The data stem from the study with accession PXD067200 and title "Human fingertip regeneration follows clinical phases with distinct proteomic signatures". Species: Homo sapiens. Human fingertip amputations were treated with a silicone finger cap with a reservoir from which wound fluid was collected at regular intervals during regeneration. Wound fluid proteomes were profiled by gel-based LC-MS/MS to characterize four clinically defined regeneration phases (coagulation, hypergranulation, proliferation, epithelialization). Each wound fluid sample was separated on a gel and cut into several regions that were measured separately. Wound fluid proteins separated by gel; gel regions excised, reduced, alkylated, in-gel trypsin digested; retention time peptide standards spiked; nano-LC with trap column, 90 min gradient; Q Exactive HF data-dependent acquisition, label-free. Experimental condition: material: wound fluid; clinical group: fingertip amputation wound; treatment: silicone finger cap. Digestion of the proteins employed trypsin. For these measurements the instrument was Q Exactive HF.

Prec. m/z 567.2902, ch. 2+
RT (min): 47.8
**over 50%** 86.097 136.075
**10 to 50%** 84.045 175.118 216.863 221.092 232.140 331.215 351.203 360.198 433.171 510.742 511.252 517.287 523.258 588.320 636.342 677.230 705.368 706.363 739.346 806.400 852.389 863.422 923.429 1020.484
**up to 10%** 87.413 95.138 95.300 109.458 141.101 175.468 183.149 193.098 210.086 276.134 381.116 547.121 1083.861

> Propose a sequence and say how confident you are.
IPAC(triox)IAGERR (prob. 90%)

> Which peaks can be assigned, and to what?
- immonium E-H2O, 84.045
- immonium L/I, 86.097
- y1, 175.118
- a2, 183.149
- y2, 331.215
- y6²⁺, 351.203
- b4, 433.171
- y9²⁺, 510.742
- y4, 517.287
- y5, 588.320
- y7, 852.389
- y8, 923.429
- y9, 1020.484

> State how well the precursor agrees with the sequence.
The deviation from the calculated m/z of 567.2902 is 0.0 ppm.

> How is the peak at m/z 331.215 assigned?
m/z 331.215 corresponds to y2, i.e. the last 2 residues (RR), charge 1+.

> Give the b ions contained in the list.
b4.